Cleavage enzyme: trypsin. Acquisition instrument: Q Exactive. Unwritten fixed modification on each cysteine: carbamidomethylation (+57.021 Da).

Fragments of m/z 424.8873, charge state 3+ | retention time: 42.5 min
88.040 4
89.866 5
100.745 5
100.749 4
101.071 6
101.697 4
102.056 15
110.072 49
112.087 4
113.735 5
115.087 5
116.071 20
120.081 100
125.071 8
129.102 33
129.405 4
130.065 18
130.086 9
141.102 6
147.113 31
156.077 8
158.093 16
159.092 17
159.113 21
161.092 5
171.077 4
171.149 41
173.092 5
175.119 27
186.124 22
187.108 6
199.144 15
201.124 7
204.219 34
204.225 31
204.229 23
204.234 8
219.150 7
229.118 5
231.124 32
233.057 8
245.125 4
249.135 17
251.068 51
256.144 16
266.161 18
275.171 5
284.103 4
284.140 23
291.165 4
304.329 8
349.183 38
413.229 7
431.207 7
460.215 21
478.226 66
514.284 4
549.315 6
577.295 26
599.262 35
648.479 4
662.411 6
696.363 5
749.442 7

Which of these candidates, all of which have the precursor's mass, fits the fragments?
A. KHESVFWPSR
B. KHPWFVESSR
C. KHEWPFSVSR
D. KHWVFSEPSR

Answer: B

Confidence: 99%
Peak assignments:
mz,ion
120.081,F immonium
478.226,y4
110.072,H immonium
349.183,y3
175.119,y1
577.295,y5
460.215,y4-H2O
266.161,b2
249.135,b2-NH3
159.092,W immonium
158.093,y1-NH3
102.056,E immonium
125.071,b2-NH3^2+
431.207,int. PWF
696.363,b5
245.125,y2-NH3
112.087,R-NH3 immonium